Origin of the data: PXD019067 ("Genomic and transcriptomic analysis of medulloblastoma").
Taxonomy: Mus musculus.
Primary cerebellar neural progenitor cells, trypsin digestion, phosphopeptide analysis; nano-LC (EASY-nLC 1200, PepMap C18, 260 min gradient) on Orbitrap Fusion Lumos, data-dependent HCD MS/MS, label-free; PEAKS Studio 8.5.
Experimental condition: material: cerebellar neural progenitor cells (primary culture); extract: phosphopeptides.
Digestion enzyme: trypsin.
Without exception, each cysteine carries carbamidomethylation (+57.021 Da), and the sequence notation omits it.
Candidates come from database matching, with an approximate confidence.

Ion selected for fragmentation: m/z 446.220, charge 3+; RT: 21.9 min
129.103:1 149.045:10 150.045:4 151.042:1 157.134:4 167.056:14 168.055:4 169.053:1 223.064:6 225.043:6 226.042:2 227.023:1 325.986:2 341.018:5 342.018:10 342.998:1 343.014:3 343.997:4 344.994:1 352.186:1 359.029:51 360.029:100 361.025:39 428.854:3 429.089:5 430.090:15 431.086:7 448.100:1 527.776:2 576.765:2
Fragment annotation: y9++ at 576.765; y1-H2O at 129.103; y9-H3PO4++ at 527.776; a2 at 157.134
Hits:
1. AIPEQHS(ph)PHLK | 60%
2. another sequence or form | 40%
Neutral mass: 1335.638 Da